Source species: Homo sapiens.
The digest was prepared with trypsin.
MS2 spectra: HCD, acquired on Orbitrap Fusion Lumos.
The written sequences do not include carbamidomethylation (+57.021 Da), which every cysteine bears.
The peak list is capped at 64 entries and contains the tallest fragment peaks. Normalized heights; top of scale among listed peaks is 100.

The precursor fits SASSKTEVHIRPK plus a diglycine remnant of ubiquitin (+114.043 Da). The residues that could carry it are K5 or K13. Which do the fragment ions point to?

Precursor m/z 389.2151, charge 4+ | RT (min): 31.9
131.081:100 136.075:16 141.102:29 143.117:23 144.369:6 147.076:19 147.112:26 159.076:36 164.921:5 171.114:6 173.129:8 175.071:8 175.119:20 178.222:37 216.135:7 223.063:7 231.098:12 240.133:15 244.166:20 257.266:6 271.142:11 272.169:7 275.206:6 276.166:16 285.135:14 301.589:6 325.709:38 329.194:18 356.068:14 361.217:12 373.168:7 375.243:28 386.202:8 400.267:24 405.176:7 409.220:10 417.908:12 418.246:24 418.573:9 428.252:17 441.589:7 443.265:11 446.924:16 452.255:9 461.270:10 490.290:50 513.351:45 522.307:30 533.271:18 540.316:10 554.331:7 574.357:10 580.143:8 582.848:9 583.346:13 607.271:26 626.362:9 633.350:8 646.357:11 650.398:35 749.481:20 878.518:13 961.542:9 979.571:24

There is a fit between y5^2 at 325.709, y8^2 at 490.290 and y4 at 513.351 and K5, and none between y5^2 at 325.709, y8^2 at 490.290 and y4 at 513.351 and K13. The site is K5: SASSK(+114.04)TEVHIRPK.

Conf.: confident
Assignments: a2 = 131.081; SS-CO internal = 147.076; y1 = 147.112; b2 = 159.076; SS internal = 175.071; TE internal = 231.098; y2 = 244.166; y5^2 = 325.709; y6^2 = 375.243; y3 = 400.267; y8^2 = 490.290; y4 = 513.351; y10-NH3^2 = 646.357; y5 = 650.398; y6 = 749.481; y7 = 878.518; y8-H2O = 961.542; y8 = 979.571